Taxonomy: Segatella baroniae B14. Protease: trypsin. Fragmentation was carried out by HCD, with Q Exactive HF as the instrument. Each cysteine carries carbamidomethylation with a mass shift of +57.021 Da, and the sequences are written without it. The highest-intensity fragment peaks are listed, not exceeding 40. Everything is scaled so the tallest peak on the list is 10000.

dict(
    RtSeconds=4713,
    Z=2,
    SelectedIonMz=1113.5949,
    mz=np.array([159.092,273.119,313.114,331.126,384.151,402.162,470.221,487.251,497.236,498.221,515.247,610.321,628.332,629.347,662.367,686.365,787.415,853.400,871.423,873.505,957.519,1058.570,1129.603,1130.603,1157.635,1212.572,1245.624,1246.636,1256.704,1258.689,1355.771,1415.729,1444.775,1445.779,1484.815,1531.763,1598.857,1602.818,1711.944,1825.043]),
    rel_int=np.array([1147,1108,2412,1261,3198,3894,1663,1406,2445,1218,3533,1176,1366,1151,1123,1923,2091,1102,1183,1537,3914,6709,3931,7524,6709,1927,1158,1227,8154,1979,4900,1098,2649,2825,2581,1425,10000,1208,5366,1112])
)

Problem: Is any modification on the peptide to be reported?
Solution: The answer is no.

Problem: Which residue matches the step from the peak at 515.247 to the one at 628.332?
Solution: The peaks are 113.085 apart, matching leucine or isoleucine (L/I) with residue mass 113.084.

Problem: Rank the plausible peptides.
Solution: ESNALINEVVVTGLTGHTLMK (99%)

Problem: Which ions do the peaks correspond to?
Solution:
- y15, 1598.86
- y12, 1256.70
- y10, 1058.57
- y11, 1157.64
- y16, 1711.94
- y13, 1355.77
- y9, 957.52
- b4, 402.16
- b5, 515.25
- b4-H2O, 384.15
- y14, 1484.82
- b5-H2O, 497.24
- b3-H2O, 313.11
- y7, 787.42
- y6, 686.37
- a5, 487.25
- b6, 628.33
- b3, 331.13
- b5-NH3, 498.22
- b8, 871.42
- b6-H2O, 610.32
- y5, 629.35
- y17, 1825.04
- SNA internal, 273.12
- b8-H2O, 853.40